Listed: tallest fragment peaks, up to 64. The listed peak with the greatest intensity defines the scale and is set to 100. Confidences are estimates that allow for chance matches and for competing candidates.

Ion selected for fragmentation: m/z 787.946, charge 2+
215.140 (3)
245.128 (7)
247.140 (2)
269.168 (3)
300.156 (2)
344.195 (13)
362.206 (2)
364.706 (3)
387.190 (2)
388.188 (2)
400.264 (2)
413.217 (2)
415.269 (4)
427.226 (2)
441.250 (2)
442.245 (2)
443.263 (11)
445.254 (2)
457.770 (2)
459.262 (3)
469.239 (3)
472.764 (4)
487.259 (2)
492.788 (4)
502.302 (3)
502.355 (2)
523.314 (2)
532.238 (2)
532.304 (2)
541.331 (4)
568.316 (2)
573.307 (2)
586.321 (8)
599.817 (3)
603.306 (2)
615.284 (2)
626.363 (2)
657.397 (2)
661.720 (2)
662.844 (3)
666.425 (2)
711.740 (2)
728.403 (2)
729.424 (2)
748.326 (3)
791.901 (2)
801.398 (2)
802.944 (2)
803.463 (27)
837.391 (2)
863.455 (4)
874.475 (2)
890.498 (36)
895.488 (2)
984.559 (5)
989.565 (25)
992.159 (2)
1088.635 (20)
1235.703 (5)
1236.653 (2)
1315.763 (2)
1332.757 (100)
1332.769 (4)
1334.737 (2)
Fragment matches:
ion	m/z
y(12)	1332.757
y(8)	890.498
y(7)	803.463
y(9)	989.565
y(10)	1088.635
int. PFV	344.195
int. PFVV	443.263
b(5)	586.321
int. PF	245.128
y(11)	1235.703
y(5)-H2O	541.331
a(2)	215.140
a(4)	459.262
b(5)-H2O	568.316
int. VAE	300.156
b(4)	487.259
Assignment: EIPFVVSPFVAEIK
Assignment confidence: 90%
Modified residues: none
Chemical formula: C77H119N15O20
Monoisotopic mass: 1573.8756 Da
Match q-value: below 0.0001
From protein: WGR domain protein (Fjoh_4733, A5FAP3)
Residues: 767-780
Neutral mass: 1573.877 Da
Stretches of unproven order: E1-I2, P8-K14

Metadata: Sample origin: Flavobacterium johnsoniae. Recorded for this sample: medium: CYE medium. Protein cleavage by trypsin. Analysis was carried out on timsTOF Pro.